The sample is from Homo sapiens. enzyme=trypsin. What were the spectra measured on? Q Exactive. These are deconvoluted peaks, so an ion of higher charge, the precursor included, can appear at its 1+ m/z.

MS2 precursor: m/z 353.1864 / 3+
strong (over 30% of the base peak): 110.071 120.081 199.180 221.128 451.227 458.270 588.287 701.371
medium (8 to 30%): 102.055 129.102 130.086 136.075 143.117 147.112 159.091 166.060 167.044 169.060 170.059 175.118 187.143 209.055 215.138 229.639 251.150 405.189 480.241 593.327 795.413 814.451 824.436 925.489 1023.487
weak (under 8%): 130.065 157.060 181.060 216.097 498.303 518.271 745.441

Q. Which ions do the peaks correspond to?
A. 451.227 (y3), 701.371 (y5), 588.287 (y4), 110.071 (immonium H), 120.081 (immonium F), 175.118 (y1), 814.451 (y6), 251.150 (LH internal), 925.489 (y7-H2O), 102.055 (immonium E), 216.097 (a2)

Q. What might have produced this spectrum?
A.
1. NELLHFER: 99%

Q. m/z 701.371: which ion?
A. Identity of m/z 701.371: y5 - the last 5 residues (LHFER), charge 1+.

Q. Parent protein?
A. Basement membrane-specific heparan sulfate proteoglycan core protein (HSPG2, P98160), residues 3347 to 3354.

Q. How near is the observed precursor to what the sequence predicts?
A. Computed m/z 353.1857, giving +2.0 ppm error.

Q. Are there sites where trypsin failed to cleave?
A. There are none.